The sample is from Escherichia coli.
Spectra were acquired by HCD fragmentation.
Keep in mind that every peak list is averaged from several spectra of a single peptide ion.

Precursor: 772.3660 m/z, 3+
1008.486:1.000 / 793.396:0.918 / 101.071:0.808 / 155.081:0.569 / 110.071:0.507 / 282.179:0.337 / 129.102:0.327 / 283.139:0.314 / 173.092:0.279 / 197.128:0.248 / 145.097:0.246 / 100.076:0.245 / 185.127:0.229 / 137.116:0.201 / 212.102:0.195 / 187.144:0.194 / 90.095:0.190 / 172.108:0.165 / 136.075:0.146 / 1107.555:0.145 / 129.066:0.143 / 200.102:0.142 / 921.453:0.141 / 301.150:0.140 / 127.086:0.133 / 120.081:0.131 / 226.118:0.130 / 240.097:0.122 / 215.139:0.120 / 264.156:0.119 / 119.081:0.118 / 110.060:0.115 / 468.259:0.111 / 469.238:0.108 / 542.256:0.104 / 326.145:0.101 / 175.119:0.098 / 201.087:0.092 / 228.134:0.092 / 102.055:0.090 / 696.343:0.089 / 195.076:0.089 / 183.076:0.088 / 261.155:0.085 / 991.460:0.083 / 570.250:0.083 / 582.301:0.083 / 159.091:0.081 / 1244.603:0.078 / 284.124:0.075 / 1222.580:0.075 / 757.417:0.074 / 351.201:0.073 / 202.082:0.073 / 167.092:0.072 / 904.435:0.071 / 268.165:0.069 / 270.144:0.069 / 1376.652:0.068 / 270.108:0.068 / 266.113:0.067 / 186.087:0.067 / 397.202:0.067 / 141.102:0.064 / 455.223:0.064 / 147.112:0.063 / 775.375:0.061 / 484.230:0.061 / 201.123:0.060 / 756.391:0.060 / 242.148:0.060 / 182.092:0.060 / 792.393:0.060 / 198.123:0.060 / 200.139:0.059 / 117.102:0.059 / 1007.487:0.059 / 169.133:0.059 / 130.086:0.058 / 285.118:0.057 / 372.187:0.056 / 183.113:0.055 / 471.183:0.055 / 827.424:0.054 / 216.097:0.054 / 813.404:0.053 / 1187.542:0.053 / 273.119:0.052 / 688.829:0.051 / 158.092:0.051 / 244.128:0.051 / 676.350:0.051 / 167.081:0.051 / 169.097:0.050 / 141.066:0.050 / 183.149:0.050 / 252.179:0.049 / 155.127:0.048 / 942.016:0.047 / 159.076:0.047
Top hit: ATQAT[Carbamidomethyl]LSNAMDVSQPNNWPR[Carbamidomethyl] (prob. 60%)
Ions assigned:
  101.07 immonium Q
  145.10 a2
  155.08 b2-H2O
  159.09 immonium W
  173.09 b2
  283.14 b3-H2O
  284.12 b3-NH3
  301.15 b3
  372.19 b4